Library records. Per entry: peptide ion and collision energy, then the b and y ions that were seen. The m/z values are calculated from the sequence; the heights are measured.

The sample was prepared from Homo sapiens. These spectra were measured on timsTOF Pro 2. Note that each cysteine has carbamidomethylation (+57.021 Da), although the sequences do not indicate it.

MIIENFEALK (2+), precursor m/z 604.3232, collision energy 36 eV
460.28	92	y4
487.26	41	b4
607.34	72	y5
721.39	54	y6
748.37	46	b6
850.43	100	y7
963.51	36	y8
1076.60	19	y9

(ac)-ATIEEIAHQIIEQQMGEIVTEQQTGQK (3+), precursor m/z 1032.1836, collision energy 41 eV
328.19	50	b3
332.19	97	y3
433.24	30	y4
457.23	91	b4
561.30	44	y5
586.27	48	b5
631.34	72	b11++
689.36	100	y6
695.86	21	b12++
699.36	34	b6
759.89	50	b13++
818.40	75	y7
823.92	31	b14++
852.91	92	y15++
889.44	33	b15++
907.45	10	b8
917.95	55	b16++
919.45	97	y8
982.48	89	b17++
1018.52	66	y9
1030.52	39	y18++
1035.51	20	b9
1088.55	23	b19++
1131.60	36	y10
1148.59	49	b10
1260.64	71	y11
1261.68	21	b11
1317.66	21	y12
1319.66	23	y23++
1390.72	32	b12

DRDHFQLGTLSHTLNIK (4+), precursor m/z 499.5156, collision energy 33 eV
272.14	40	b2
374.24	4	y3
387.16	24	b3
456.72	36	b7++
463.28	28	y8++
485.23	29	b8++
487.32	20	y4
524.22	100	b4
535.75	19	b9++
588.37	10	y5
635.81	15	b11++
671.29	17	b5
725.43	12	y6
799.35	37	b6
812.46	12	y7
868.43	26	b15++
912.43	23	b7
1070.50	7	b9
1270.62	21	b11

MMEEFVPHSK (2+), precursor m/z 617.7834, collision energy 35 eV
371.20	62	y3
468.26	100	y4
567.32	22	y5
714.39	25	y6
843.44	20	y7
972.48	39	y8
1103.52	36	y9

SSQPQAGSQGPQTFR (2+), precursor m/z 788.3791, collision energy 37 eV
303.13	55	b3
400.18	48	b4
423.24	48	y3
528.24	52	b5
551.29	43	y4
599.28	32	b6
648.35	100	y5
656.30	35	b7
705.37	20	y6
743.33	49	b8
833.43	19	y7
920.46	46	y8
977.48	57	y9
1048.52	43	y10
1176.58	42	y11
1273.63	61	y12
1401.64	24	b14

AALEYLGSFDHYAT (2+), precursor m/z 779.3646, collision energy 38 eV
256.17	43	b3
385.21	100	b4
491.22	54	y4
548.27	50	b5
606.25	30	y5
661.36	37	b6
718.38	24	b7
753.32	27	y6
840.35	46	y7
897.37	66	y8
952.48	54	b9
1010.46	23	y9
1067.50	20	b10
1173.52	39	y10
1302.56	7	y11
1367.63	30	b12

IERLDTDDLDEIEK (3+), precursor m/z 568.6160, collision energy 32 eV
276.16	92	y2
389.24	83	y3
399.24	42	b3
422.21	77	b7++
512.32	47	b4
518.28	44	y4
627.35	59	b5
633.31	42	y5
658.30	76	b11++
728.39	42	b6
746.39	79	y6
795.88	53	y13++
843.42	40	b7
861.42	55	y7
958.45	100	b8
976.45	45	y8

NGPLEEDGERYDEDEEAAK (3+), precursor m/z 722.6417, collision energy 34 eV
269.12	52	b3
289.19	41	y3
418.23	49	y4
511.25	54	b5
547.27	54	y5
640.29	45	b6
662.30	42	y6
677.79	41	y11++
688.29	61	b12++
706.30	85	y12++
755.32	18	b7
763.82	85	y13++
791.34	15	y7
810.33	71	b14++
828.34	63	y14++
892.86	100	y15++
906.37	33	y8
941.38	62	b9
949.40	48	y16++
974.89	8	b17++
997.93	57	y17++
1026.44	37	y18++

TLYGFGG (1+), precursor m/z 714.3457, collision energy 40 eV
280.13	63	y3
337.15	59	y4
378.20	100	b3
435.22	63	b4
500.21	68	y5
582.29	46	b5
613.30	60	y6

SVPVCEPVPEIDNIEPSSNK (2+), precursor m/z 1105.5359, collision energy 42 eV
661.32	100	y6
774.40	40	y7
868.42	83	b8
1116.55	36	y10
1342.65	38	y12